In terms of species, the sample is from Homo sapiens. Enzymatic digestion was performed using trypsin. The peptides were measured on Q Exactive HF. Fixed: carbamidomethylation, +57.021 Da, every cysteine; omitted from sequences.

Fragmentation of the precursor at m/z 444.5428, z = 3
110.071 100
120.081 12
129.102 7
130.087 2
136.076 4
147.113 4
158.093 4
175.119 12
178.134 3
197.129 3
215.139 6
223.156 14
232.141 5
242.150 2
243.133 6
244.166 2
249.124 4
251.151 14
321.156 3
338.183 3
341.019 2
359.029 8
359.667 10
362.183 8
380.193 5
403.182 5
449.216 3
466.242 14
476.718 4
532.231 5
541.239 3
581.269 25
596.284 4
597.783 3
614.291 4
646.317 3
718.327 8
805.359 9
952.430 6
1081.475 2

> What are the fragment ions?
175.119 [y1], 338.183 [y2], 466.242 [y3], 581.269 [y4], 718.327 [y5], 359.667 [y5 2+], 805.359 [y6], 403.182 [y6 2+], 952.430 [y7], 476.718 [y7 2+], 1081.475 [y8], 541.239 [y8 2+], 597.783 [y9 2+], 251.151 [b2], 380.193 [b3], 614.291 [b5], 158.093 [y1-NH3], 321.156 [y2-NH3], 449.216 [y3-NH3], 532.231 [y8-H2O 2+], 362.183 [b3-H2O], 596.284 [b5-H2O], 223.156 [a2], 215.139 [int(LE-CO)], 243.133 [int(LE)], 110.071 [immonium H], 120.081 [immonium F], 136.076 [immonium Y]

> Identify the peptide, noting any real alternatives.
HLEFSHDQYR, 99%

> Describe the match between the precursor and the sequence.
Calculated m/z: 444.5424; error: +0.8 ppm.

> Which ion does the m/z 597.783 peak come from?
The ion y9 2+ gives the peak at m/z 597.783; it corresponds to the last 9 residues (LEFSHDQYR), charge 2+.

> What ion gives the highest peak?
The m/z 110.071 peak is immonium H, meaning the immonium ion of histidine.